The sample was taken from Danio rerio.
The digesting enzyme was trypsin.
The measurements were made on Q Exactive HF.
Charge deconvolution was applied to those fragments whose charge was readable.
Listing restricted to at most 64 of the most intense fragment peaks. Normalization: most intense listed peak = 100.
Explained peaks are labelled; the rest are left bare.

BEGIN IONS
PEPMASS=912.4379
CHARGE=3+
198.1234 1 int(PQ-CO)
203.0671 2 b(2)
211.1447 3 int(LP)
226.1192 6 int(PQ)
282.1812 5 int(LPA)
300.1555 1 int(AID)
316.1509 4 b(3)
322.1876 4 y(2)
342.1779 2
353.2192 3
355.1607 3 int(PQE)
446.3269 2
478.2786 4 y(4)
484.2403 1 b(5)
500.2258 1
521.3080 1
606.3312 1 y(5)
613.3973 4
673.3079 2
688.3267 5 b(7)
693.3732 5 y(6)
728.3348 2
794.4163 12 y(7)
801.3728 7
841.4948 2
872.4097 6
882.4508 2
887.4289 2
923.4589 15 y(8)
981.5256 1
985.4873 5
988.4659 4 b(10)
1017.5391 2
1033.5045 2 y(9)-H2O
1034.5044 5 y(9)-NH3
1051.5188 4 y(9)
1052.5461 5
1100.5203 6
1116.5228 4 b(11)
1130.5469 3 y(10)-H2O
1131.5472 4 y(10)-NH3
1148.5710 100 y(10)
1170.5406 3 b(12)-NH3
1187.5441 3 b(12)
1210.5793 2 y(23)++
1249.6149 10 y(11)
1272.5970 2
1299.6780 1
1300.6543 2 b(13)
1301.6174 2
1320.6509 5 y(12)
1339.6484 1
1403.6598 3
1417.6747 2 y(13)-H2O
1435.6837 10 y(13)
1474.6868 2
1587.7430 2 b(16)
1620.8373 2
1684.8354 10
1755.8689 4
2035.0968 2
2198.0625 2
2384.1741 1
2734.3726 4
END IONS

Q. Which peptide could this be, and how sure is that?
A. SDLPAGFGGWQAIDATPQETSQGVFR
Confidence: confident
Other possibilities: none close

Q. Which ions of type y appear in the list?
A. y2, y4, y5, y6, y7, y8, y9, y10, y11, y12, y13 and y23.

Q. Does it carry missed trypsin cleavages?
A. Count: 0.